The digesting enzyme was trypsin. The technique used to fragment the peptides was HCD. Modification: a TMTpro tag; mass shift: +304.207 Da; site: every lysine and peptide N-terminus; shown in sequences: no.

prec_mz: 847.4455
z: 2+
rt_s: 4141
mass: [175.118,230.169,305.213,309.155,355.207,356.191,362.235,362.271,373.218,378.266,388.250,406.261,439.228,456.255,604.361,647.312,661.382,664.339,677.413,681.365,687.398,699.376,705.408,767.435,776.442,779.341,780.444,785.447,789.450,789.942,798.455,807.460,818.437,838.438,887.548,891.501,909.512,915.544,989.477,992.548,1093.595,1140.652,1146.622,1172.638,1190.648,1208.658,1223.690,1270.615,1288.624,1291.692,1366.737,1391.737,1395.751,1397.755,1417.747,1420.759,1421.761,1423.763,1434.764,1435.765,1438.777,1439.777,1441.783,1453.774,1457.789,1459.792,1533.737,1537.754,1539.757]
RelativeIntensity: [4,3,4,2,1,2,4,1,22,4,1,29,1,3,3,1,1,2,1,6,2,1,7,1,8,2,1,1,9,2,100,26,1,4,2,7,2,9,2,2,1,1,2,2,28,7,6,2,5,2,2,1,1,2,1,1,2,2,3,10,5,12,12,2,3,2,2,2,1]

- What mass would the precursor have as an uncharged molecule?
  1692.876 Da, found by subtracting 1.00728 from the m/z and multiplying the difference by 2.

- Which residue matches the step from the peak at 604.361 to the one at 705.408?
  The separation is 101.047, consistent with threonine (T) at residue mass 101.048.

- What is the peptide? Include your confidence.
  1) TPTTPLPQT[+79.9663]PTR	99%

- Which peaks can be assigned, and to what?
  175.118 is y1, 305.213 is intact tag, 355.207 is y3-H2O, 356.191 is y3-NH3, 373.218 is y3, 378.266 is a1, 406.261 is b1, 456.255 is y4-H3PO4, 604.361 is b3, 677.413 is a4, 681.365 is y6-H3PO4, 687.398 is b4-H2O, 705.408 is b4, 779.341 is y6, 798.455 is precursor-H3PO4(2+), 838.438 is precursor-H2O(2+), 887.548 is a6, 891.501 is y8-H3PO4, 915.544 is b6, 989.477 is y8, 992.548 is y9-H3PO4, 1093.595 is y10-H3PO4, 1140.652 is b8, 1190.648 is y11-H3PO4, 1223.690 is b9-H3PO4, 1270.615 is y11-H2O, 1288.624 is y11

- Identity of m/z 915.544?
  That peak, m/z 915.544, is b6: the first 6 residues (TPTTPL), charge 1+.

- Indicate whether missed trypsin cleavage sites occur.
  The peptide contains none.

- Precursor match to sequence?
  Against the calculated m/z of 847.4459, the error is -0.5 ppm.